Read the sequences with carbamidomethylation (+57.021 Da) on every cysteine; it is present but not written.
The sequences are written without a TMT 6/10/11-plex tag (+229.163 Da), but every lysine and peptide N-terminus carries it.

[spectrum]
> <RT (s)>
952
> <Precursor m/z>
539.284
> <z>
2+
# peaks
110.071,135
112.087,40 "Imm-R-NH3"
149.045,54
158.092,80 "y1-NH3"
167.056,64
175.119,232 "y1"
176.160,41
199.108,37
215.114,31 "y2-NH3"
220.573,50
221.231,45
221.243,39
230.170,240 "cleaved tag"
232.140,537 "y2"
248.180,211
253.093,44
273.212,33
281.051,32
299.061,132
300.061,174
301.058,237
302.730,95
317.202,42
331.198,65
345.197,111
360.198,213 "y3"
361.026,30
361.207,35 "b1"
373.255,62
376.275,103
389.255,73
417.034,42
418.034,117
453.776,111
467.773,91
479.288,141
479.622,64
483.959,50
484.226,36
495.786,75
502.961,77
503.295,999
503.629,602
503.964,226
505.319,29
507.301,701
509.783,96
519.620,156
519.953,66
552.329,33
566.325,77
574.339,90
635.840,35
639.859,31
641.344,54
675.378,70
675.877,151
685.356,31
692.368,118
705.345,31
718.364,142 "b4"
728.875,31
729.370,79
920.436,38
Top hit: MLEDQGR
Confidence in the match: 0.98
Molecular formula: C41[13C]4H77N12[15N]O15S; Monoisotopic mass: 1076.5487 Da; Explained intensity: 19%; Backbone bonds with an ion: 4 of 6

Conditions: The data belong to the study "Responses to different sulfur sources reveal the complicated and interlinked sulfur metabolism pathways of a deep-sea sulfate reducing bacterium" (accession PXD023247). Source species: Oceanidesulfovibrio marinus. Conditions of this sample: run type: fraction series; strain: CS1; material: cells. The digest was prepared with trypsin. Instrument used: Q Exactive Plus. Fragmentation used: HCD.